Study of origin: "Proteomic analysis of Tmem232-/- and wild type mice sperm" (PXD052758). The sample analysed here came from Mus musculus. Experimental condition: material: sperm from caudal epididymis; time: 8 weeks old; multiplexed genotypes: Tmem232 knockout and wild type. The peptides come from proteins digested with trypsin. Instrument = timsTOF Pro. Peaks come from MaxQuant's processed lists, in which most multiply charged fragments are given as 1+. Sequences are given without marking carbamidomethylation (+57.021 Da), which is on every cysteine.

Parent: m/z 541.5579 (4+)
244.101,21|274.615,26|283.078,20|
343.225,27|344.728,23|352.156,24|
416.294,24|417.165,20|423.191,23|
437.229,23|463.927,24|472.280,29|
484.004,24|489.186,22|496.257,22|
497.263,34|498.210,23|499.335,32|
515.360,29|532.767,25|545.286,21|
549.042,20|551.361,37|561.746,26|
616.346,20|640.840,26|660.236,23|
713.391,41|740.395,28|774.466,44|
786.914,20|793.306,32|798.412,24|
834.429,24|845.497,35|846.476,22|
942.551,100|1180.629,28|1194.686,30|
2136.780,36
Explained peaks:
y3	416.294
y4	515.360
y6	774.466
y7	845.497
y8	942.551
b13³⁺	463.927
b9-H2O²⁺	497.263
Proposed peptides: {"TLKVHSCGKPIPACVVLKR": 0.90}
Formula: C95H167N29O24S2
Precursor mass error: -7.2 ppm
Matched intensity: 26%
Bond coverage: 5 of 18
Measured neutral mass: 2162.202 Da
Order not fixed by the main ion series: T1-I11, C14-V15, L17-R19